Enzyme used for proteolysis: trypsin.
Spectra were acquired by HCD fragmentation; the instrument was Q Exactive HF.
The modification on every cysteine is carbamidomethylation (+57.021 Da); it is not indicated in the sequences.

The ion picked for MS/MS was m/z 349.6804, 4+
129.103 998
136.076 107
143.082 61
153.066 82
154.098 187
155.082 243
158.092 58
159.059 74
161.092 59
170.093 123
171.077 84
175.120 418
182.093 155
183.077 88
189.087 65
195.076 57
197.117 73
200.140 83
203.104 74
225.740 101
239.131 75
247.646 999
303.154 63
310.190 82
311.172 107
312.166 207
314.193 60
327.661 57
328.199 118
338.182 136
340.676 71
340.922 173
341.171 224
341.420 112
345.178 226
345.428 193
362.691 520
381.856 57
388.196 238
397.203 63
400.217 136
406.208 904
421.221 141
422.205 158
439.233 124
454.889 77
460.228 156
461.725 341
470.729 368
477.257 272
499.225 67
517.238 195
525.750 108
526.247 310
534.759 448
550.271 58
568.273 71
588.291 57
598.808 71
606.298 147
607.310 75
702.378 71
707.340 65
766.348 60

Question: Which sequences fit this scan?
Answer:
* QAKQESTEYRR (prob. 0.99)

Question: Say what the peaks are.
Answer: 175.120 -> y1; 247.646 -> y3^2+; 312.166 -> y4^2+; 362.691 -> y5^2+; 406.208 -> y6^2+; 470.729 -> y7^2+; 534.759 -> y8^2+; 598.808 -> y9^2+; 328.199 -> b3; 158.092 -> y1-NH3; 314.193 -> y2-NH3; 477.257 -> y3-NH3; 239.131 -> y3-NH3^2+; 606.298 -> y4-NH3; 397.203 -> y6-H2O^2+; 461.725 -> y7-H2O^2+; 525.750 -> y8-H2O^2+; 526.247 -> y8-NH3^2+; 182.093 -> b2-H2O; 183.077 -> b2-NH3; 310.190 -> b3-H2O; 311.172 -> b3-NH3; 439.233 -> b4-NH3; 568.273 -> b5-NH3; 345.178 -> precursor-H2O^4+; 345.428 -> precursor-NH3^4+; 161.092 -> int. ST-CO; 171.077 -> int. ST-H2O; 189.087 -> int. ST; 200.140 -> int. AK; 136.076 -> Imm-Y

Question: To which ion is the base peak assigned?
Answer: The signal at m/z 247.646 is annotated y3^2+: the last 3 residues (YRR), charge 2+.

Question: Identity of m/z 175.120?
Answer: m/z 175.120 is due to y1, that is, the last residue (R), charge 1+.